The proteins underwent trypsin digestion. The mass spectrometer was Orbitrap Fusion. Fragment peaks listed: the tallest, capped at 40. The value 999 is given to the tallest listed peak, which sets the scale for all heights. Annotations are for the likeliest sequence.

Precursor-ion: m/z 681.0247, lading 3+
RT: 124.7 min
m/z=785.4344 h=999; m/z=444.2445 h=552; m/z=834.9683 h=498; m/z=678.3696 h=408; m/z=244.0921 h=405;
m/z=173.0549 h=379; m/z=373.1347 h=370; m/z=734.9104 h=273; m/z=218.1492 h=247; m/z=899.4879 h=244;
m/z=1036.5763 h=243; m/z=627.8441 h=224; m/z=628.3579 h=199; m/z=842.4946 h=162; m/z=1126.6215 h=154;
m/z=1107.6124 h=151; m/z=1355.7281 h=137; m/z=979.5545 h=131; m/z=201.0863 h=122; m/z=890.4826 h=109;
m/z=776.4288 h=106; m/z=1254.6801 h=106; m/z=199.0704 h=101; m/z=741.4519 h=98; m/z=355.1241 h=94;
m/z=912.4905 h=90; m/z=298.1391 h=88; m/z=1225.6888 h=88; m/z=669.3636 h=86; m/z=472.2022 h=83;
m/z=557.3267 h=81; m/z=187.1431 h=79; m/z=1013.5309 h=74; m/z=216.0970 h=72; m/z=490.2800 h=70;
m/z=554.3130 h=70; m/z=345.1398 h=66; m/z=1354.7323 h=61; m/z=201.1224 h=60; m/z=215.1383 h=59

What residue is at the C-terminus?
Lysine, written K.

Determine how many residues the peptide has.
20 residues.

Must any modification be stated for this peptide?
No, none.

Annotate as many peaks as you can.
173.0549 b2; 187.1431 internal TL-CO; 201.0863 internal AE; 201.1224 y2-NH3; 215.1383 internal TL; 216.0970 a3; 218.1492 y2; 244.0921 b3; 298.1391 internal PEA; 345.1398 a4; 355.1241 b4-H2O; 373.1347 b4; 444.2445 y4; 472.2022 b5; 490.2800 y9++; 554.3130 y11++; 557.3267 y5; 627.8441 y12++; 669.3636 y13-H2O++; 678.3696 y13++; 734.9104 y14++; 741.4519 y7; 776.4288 y15-H2O++; 785.4344 y15++; 834.9683 y16++; 842.4946 y8; 890.4826 y17-H2O++; 899.4879 y17++; 979.5545 y9; 1036.5763 y10; 1107.6124 y11; 1254.6801 y12; 1355.7281 y13

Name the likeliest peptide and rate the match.
DGAEVTLTFAGHTIALPEAK (prob. 0.99)

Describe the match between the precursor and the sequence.
Theory gives m/z 681.0249; the error is then -0.2 ppm.

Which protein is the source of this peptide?
ABC transporter, ATP-binding protein (CLOSTASPAR_02609, C0D028, [Clostridium] asparagiforme), residues 250 to 269.